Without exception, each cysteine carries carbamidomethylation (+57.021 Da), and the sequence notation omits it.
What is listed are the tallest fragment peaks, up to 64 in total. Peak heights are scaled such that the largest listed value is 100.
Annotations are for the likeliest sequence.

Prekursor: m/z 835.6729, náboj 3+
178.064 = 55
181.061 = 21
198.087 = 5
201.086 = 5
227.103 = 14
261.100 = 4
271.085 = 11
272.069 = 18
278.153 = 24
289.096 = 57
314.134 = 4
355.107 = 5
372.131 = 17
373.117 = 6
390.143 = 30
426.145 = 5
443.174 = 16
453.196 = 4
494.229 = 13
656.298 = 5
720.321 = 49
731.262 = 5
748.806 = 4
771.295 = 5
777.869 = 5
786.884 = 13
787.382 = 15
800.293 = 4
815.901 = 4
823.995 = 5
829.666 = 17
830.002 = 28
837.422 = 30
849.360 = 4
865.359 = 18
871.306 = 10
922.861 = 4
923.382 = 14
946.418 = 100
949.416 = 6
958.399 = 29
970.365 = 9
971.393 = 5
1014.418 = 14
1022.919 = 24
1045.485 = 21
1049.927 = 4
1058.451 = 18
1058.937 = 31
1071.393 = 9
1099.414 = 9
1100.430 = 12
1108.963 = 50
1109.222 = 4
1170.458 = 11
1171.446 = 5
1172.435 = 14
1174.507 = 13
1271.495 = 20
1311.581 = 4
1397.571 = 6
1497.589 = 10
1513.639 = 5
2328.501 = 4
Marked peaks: 278.153 y2, 494.229 y4, 720.321 y6, 849.360 y7, 946.418 y8, 1045.485 y9, 1174.507 y10, 1311.581 y11, 656.298 y11++, 1513.639 y13, 865.359 y15++, 922.861 y16++, 958.399 y17++, 1022.919 y18++, 1058.451 y19++, 1108.963 y20++, 289.096 b2, 390.143 b3, 1049.927 b19++, 748.806 y13-NH3++, 1014.418 y18-NH3++, 1100.430 y20-NH3++, 271.085 b2-H2O, 272.069 b2-NH3, 372.131 b3-H2O, 373.117 b3-NH3, 443.174 b4-H2O, 771.295 b14-H2O++, 1171.446 b21-NH3++, 261.100 a2, 829.666 precursor-H2O+++, 830.002 precursor-NH3+++, 201.086 AE internal, 227.103 PE internal, 314.134 PES internal, 453.196 PEPE internal
Plausible peptides:
  CQTAEADSESDHEVPEPESEMK | confident, 99%
Modified residues: only the fixed ones; Theoretical neutral mass: 2503.9955 Da; Bond coverage: 16 of 21; Taxon: Homo sapiens; Order taken from the database: C1-Q2, S8-E9, S10-D11, P17-E18, M21-K22

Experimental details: This sample is of Homo sapiens origin. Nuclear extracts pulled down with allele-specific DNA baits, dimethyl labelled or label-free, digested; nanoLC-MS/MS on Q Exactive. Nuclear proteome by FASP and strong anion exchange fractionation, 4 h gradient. The sample: strain: LoVo. Protease for the digest: trypsin. Fragmentation was done with HCD.